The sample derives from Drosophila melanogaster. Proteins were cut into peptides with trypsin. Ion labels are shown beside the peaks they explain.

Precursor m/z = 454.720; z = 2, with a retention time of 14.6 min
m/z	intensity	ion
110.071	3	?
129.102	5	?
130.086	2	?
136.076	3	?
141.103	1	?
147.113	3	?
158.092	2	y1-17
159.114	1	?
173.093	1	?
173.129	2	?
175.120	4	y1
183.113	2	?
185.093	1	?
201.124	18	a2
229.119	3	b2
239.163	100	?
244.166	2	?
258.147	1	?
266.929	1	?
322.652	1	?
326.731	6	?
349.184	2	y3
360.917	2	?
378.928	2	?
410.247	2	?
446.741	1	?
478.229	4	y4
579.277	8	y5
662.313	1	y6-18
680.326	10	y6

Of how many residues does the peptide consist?
8 residues.

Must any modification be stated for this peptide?
No, none to report.

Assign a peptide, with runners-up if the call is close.
  DLTTESSR 0.99

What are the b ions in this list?
b2.

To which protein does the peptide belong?
ALG-2 interacting protein X (ALiX, Q9VB05), residues 708 to 715.

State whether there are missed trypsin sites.
It has none.